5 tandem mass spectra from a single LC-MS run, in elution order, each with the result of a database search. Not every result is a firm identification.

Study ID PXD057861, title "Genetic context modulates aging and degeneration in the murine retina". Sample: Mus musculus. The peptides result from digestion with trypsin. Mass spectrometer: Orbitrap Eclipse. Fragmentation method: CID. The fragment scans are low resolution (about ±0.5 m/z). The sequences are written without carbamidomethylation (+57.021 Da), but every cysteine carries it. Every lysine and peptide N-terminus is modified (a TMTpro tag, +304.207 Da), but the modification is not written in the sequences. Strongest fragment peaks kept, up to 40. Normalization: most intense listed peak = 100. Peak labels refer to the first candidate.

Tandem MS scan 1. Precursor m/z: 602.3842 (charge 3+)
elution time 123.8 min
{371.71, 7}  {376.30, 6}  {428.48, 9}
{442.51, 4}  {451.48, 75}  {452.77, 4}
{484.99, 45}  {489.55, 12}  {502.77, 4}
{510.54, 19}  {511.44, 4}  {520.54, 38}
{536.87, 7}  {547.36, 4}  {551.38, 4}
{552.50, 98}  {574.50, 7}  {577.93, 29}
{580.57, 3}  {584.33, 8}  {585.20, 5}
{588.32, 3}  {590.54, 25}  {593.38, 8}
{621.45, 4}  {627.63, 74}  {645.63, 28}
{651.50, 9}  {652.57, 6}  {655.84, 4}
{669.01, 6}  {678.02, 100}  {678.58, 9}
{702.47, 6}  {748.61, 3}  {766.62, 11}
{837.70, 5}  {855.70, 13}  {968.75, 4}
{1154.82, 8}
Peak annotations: 451.48 [y1 +K], 552.50 [y2 +T], 651.50 [y3 +V], 766.62 [y4 +D], 645.63 [b3 +LNI], 855.70 [b5 +PL], 428.48 [b5++], 968.75 [b6 +L], 484.99 [b6++], 520.54 [b7++ +A], 1154.82 [b8 +D], 577.93 [b8++], 627.63 [b9++ +V], 678.02 [b10++ +T], 748.61 [y4-H2O], 669.01 [b10-H2O++]
First choice: LNIPLLADVTK
Estimated probability: 99%
Alternatives: n/a
Precursor error: -0.6 ppm | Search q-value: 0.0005 | Source protein: Peroxiredoxin-2 (Prdx2, Q61171) | Measured neutral mass: 1804.131 Da | Peptide ends: one end was not made by the enzyme | Residues the ladder does not order: L1-I3, P4-L5

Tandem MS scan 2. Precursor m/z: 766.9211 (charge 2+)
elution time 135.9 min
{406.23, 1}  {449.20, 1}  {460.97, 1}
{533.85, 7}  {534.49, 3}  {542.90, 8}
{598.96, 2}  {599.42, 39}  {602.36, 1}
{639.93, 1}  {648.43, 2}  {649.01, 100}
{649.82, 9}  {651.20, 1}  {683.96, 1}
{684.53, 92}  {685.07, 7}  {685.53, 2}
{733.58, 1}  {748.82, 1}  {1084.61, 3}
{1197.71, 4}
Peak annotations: 406.23 [b1 +T], 602.36 [b3 +PV], 1084.61 [b7], 542.90 [b7++], 1197.71 [b8 +L]
First choice: TPVMSTYLVAF
Estimated probability: 90%
Alternatives: n/a
Precursor error: -0.3 ppm | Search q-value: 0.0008 | Source protein: Puromycin-sensitive aminopeptidase (Npepps, Q11011) | Measured neutral mass: 1531.828 Da | Peptide ends: one end was not made by the enzyme | Residues the ladder does not order: P2-V3, M4-Y7, V9-F11

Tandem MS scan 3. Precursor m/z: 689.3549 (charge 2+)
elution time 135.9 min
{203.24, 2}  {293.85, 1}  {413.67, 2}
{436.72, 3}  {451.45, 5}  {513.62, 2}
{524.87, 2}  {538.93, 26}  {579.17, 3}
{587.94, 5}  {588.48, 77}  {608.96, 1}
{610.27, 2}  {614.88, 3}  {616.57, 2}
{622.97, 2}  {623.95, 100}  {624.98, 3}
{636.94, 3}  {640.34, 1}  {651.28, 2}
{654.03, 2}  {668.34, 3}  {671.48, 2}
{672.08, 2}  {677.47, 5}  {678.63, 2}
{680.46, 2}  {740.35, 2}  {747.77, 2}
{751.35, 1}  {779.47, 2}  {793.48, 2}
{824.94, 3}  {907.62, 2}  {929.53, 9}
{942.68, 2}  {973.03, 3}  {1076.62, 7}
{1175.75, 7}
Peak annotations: 203.24 [y2 +AL], 610.27 [b3 +MSS], 929.53 [b6 +FGD], 1076.62 [b7 +F], 538.93 [b7++], 1175.75 [b8 +V], 680.46 [prec-H2O++]
First choice: MSSFGDFVAL
Estimated probability: 85%
Alternatives: n/a
Precursor error: -1.3 ppm | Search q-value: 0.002 | Source protein: Bifunctional purine biosynthesis protein ATIC (Atic, Q9CWJ9) | Measured neutral mass: 1376.695 Da | Peptide ends: one end was not made by the enzyme | Residues the ladder does not order: M1-S3, F4-D6, A9-L10

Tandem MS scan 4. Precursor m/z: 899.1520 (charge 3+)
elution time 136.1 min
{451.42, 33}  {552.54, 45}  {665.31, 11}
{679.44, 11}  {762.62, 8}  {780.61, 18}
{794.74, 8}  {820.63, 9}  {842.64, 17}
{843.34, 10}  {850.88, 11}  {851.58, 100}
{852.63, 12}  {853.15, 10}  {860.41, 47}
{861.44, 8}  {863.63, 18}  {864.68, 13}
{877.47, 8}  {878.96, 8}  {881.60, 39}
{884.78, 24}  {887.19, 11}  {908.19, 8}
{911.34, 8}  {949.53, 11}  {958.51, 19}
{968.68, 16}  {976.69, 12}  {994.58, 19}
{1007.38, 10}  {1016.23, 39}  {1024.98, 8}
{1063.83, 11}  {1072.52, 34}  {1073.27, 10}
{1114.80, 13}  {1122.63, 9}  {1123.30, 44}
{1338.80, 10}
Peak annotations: 451.42 [y1 +K], 552.54 [y2 +T], 665.31 [y3 +I], 780.61 [y4 +D], 881.60 [y5 +T], 994.58 [y6 +L], 968.68 [b5], 851.58 [b13++], 908.19 [b14++ +L], 958.51 [b15++ +T], 1016.23 [b16++ +D], 1072.52 [b17++ +I], 1123.30 [b18++ +T], 762.62 [y4-H2O], 863.63 [y5-H2O], 976.69 [y6-H2O], 842.64 [b13-H2O++], 949.53 [b15-H2O++], 1007.38 [b16-H2O++], 1063.83 [b17-H2O++]
First choice: IWCFGPD[Dehydrated]GTGPNILTDITK
Estimated probability: 15%
Alternatives: IWCFGPDGT[Dehydrated]GPNILTDITK (15%)
Localization is not certain.
Measured neutral mass: 2694.434 Da

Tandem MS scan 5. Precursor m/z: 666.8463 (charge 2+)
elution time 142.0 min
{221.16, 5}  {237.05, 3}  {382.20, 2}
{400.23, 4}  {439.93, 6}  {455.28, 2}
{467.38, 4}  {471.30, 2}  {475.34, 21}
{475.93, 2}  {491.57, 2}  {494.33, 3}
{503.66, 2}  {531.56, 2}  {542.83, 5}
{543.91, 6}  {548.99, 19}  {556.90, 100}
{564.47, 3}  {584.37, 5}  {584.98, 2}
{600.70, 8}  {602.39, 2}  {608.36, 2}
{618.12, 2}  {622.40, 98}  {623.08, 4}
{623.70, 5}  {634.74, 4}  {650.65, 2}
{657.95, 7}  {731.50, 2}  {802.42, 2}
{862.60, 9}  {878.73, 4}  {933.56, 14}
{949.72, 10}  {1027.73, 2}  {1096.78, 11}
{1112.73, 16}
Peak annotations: 237.05 [y2 +M[Oxidation]A], 400.23 [y3 +Y], 471.30 [y4 +A], 731.50 [b4], 862.60 [b5 +M], 933.56 [b6 +A], 1096.78 [b7 +Y], 382.20 [y3-H2O], 584.37 [y5-H2O], 475.34 [a2], 657.95 [prec-H2O++]
First choice: VVDLMAYM[Oxidation]A
Estimated probability: 70%
Alternatives: VVDLM[Oxidation]AYMA (30%)
Localization is not certain.
Measured neutral mass: 1331.678 Da